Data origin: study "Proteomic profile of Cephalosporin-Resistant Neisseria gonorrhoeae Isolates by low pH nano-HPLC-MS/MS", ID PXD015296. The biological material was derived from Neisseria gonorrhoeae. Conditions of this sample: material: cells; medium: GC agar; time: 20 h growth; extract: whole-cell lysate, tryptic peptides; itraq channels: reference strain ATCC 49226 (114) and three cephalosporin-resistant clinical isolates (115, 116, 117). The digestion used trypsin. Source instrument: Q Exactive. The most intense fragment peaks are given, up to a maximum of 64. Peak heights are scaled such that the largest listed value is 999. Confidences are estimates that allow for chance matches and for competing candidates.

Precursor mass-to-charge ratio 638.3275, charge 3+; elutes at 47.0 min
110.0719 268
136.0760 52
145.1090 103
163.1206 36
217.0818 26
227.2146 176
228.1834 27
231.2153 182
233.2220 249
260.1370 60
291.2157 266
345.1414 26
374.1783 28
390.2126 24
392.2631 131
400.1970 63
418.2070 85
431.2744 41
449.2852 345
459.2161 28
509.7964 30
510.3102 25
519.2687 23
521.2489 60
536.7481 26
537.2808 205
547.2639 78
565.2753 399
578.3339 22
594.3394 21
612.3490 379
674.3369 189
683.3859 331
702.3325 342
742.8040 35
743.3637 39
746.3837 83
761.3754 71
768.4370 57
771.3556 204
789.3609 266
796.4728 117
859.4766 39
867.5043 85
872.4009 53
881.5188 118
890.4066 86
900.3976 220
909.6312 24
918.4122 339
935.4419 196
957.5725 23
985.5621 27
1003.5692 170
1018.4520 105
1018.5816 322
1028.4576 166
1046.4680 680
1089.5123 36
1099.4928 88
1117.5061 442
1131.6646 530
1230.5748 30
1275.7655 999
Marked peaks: 291.22 (y1 +K[iTRAQ4plex]), 392.26 (y2 +T), 449.29 (y3 +G), 612.35 (y4 +Y), 683.39 (y5 +A), 796.47 (y6 +L), 867.50 (y7 +A), 260.14 (b1 +[iTRAQ4plex]-N[Deamidated]), 418.21 (b3 +GT), 565.28 (b4 +F), 702.33 (b5 +H), 789.36 (b6 +S), 918.41 (b7 +E), 1046.47 (b8 +Q), 1117.51 (b9 +A), 431.27 (y3-H2O), 594.34 (y4-H2O), 400.20 (b3-H2O), 547.26 (b4-H2O), 771.36 (b6-H2O), 900.40 (b7-H2O), 1028.46 (b8-H2O), 1099.49 (b9-H2O), 390.21 (a3), 537.28 (a4), 674.34 (a5), 761.38 (a6), 1089.51 (a9), 217.08 (int(SE)), 345.14 (int(SEQ)), 110.07 (imm(H)), 136.08 (imm(Y)), 145.11 (intact tag)
Peptide matches:
  [iTRAQ4plex]-N[Deamidated]GTFHSEQALAYGTK[iTRAQ4plex] - 0.99
Modified residues: an iTRAQ 4-plex tag on the N-terminus, deamidation on N1 and an iTRAQ 4-plex tag on K15; Theoretical neutral mass: 1911.9570 Da; Explained intensity: 62%; Bond coverage: 13 of 14; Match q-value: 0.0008; Neutral mass: 1911.961 Da; Stretches of unproven order: G2-T3